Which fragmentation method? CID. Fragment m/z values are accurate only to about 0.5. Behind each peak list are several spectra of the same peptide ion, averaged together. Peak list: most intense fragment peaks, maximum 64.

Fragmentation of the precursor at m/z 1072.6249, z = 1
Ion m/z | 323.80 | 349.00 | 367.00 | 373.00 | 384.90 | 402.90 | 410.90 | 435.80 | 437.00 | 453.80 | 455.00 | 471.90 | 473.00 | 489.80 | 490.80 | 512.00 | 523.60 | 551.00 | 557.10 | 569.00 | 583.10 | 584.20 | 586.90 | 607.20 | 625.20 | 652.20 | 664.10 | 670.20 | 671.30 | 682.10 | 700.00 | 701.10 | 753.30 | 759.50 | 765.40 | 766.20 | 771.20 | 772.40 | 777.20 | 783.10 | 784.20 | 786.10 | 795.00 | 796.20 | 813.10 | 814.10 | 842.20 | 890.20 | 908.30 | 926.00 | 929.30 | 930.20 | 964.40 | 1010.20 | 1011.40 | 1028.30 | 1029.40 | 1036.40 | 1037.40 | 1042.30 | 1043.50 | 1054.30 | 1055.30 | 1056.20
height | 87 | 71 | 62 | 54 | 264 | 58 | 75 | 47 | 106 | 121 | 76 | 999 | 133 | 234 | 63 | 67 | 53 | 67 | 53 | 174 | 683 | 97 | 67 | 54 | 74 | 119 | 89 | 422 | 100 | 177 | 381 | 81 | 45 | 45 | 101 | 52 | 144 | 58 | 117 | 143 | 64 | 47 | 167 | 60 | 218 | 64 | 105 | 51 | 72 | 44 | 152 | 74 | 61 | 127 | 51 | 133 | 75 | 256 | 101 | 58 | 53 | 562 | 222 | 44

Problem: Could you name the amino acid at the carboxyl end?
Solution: K, that is, lysine.

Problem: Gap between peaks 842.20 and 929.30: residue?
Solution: That is a gap of 87.10, so it matches serine (S) (residue mass 87.03).

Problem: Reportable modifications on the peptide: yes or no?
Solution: Affirmative: acetylation on the N-terminus.

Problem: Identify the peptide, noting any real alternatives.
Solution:
  [+42.0106]-TSATSPIILK	almost certain

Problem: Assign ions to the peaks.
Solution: 583.10 y5; 670.20 y6; 771.20 y7; 842.20 y8; 929.30 y9; 489.80 b5; 700.00 b7; 813.10 b8; 652.20 y6-H2O; 471.90 b5-H2O; 569.00 b6-H2O; 682.10 b7-H2O; 1054.30 parent-H2O; 473.00 b5-H2O iso1; 490.80 b5 iso1; 584.20 y5 iso1; 671.30 y6 iso1; 701.10 b7 iso1; 814.10 b8 iso1; 930.20 y9 iso1

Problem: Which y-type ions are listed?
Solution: y5, y6, y7, y8 and y9.

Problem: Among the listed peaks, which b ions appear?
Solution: b5, b7 and b8.

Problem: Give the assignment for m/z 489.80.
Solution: Assignment for m/z 489.80: b5, i.e. the first 5 residues (TSATS), charge 1+.